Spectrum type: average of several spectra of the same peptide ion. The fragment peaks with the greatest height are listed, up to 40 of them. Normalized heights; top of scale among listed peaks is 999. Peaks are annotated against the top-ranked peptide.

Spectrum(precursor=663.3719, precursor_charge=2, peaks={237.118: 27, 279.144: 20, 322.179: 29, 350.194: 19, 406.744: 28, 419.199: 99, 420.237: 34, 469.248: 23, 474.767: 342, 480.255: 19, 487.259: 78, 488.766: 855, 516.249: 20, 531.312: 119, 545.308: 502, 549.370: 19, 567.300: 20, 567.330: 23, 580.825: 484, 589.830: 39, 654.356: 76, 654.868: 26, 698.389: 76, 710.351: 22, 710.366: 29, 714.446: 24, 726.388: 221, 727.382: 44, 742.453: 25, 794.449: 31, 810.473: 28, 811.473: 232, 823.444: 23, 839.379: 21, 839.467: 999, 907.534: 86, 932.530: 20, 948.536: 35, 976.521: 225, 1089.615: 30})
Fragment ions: 237.118 -> y2, 487.259 -> y4, 810.473 -> y7, 907.534 -> y8, 589.830 -> y10++, 419.199 -> b3, 516.249 -> b4, 726.388 -> b6, 839.467 -> b7, 420.237 -> b7++, 976.521 -> b8, 488.766 -> b8++, 1089.615 -> b9, 545.308 -> b9++, 580.825 -> b10++, 469.248 -> y4-H2O, 480.255 -> b8-NH3++, 698.389 -> a6, 811.473 -> a7, 948.536 -> a8, 654.356 -> parent-H2O++, 322.179 -> internal-HLA, 654.868 -> parent-H2O++ M+1, 727.382 -> b6 M+1
Top candidate: FDRPPLLHLAF (0.99)
Modifications: none; Molecular formula: C65H96N16O14; Calculated monoisotopic mass: 1324.7292 Da; Matched intensity: 85%; Bonds covered: 8 of 10; Stretches of unproven order: D2-R3, P5-L6

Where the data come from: Source organism: Zea mays. Dissociation method: CID.